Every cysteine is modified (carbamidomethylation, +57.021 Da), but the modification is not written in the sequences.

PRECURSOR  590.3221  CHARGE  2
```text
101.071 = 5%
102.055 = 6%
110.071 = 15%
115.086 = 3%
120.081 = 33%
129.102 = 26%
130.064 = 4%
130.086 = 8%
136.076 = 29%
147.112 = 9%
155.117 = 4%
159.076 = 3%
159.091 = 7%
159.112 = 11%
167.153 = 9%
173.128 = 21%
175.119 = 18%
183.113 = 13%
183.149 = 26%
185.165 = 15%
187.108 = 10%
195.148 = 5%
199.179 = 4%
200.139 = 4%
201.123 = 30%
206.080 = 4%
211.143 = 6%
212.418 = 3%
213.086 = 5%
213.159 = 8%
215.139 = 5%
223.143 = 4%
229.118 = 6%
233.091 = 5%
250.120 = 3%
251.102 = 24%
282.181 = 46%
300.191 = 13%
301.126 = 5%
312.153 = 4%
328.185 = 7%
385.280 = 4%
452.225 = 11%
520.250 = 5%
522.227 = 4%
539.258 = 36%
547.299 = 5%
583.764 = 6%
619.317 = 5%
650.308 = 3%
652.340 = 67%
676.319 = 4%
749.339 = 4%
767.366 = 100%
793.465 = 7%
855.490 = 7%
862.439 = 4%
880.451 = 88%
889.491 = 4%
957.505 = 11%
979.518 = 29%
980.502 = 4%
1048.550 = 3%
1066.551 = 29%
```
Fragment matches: 136.076: immonium Y, 159.112: int SV-CO, 173.128: a2, 175.119: y1, 183.113: b2-H2O, 185.165: int VL-CO, 187.108: int SV, 201.123: b2, 213.159: int VL, 229.118: int LD, 233.091: int SY-H2O, 251.102: int SY, 282.181: b3-H2O, 300.191: b3, 328.185: int VLD, 452.225: y3, 522.227: y4-NH3, 539.258: y4, 652.340: y5, 767.366: y6, 862.439: y7-H2O, 880.451: y7, 979.518: y8, 1048.550: y9-H2O, 1066.551: y9
Matches: {"LSVLDLSYNR": "99%"}
Monoisotopic mass: 1178.6295 Da
Mass error: +0.1 ppm
Matched intensity: 69%
Bonds covered: 8 of 9
Species: Mus musculus
Measured neutral mass: 1178.630 Da

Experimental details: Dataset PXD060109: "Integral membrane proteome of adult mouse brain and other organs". The sample derives from Mus musculus. Sample conditions: genotype: wild type; material: spleen; extract: integral membrane fraction (carbonate-extracted); time: adult. Proteolytic enzyme: trypsin.